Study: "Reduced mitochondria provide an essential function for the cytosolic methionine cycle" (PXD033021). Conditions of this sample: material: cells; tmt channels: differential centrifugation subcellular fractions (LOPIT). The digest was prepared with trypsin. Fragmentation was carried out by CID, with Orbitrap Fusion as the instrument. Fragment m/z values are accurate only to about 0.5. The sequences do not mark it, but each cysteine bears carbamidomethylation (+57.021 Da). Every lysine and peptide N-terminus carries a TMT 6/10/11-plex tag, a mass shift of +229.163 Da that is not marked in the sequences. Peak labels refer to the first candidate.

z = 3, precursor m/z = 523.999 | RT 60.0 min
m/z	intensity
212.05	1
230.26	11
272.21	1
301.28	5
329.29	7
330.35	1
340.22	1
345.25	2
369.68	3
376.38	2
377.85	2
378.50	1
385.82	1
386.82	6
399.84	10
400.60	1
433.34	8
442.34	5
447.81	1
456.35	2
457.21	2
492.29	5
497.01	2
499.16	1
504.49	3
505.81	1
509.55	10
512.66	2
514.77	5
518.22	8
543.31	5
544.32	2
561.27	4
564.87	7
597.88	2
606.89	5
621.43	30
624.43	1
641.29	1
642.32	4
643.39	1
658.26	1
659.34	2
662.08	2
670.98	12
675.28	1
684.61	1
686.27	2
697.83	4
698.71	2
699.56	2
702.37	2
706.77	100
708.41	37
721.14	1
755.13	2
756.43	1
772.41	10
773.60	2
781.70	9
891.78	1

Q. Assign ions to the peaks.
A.
y1 +K 376.38
y2 +G 433.34
y3 +Q 561.27
y5 +PN 772.41
y5^2+ 386.82
y8^2+ +TVR 564.87
y9^2+ +I 621.43
b1 +V 329.29
b2 +I 442.34
b4 +TV 642.32
b5^2+ +R 399.84
a1 301.28
precursor-H2O^3+ 518.22
b4 isotope 643.39
y5 isotope 773.60

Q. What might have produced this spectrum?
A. VITVRPNQGK
How sure: 99%

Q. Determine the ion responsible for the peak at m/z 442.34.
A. m/z 442.34, ion b2, the first 2 residues (VI), charge 1+.

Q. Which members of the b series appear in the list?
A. b1, b2, b4 and b5.

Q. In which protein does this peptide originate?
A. Dolichyl-phosphate beta-glucosyltransferase (PAPYR_7761, A0ABQ8UEY8), residues 533 to 542.